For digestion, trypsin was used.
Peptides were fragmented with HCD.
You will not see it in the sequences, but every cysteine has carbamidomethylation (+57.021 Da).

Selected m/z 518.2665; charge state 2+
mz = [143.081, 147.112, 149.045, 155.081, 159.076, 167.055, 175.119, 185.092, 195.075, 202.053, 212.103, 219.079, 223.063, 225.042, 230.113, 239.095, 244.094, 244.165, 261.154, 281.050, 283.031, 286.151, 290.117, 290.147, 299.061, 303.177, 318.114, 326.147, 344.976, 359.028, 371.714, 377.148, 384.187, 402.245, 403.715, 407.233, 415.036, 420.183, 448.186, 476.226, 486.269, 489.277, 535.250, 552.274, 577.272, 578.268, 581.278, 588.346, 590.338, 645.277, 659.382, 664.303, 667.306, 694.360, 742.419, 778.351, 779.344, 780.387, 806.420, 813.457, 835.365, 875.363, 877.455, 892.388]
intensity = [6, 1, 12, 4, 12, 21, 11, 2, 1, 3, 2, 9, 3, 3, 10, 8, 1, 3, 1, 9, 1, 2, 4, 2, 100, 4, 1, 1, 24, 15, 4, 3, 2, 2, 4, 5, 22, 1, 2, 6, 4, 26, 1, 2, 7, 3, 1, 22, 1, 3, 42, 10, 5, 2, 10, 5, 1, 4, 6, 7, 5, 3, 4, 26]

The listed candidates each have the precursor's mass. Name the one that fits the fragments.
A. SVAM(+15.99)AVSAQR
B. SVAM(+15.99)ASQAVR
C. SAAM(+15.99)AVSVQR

Option: C; peptide: SAAM(+15.99)AVSVQR. Matches among the b and y ions: 3 for A, 2 for B and 13 for C.

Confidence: very high
Annotated peaks:
m/z 159.076: b2
m/z 175.119: y1
m/z 212.103: b3-H2O
m/z 230.113: b3
m/z 286.151: y2-NH3
m/z 290.117: int. AAM(+15.99)
m/z 303.177: y2
m/z 371.714: y7-CH4SO++
m/z 377.148: b4
m/z 384.187: b5-CH4SO
m/z 402.245: y3
m/z 403.715: y7++
m/z 448.186: b5
m/z 486.269: prec-CH4SO++
m/z 489.277: y4
m/z 588.346: y5
m/z 659.382: y6
m/z 742.419: y7-CH4SO
m/z 806.420: y7
m/z 813.457: y8-CH4SO
m/z 877.455: y8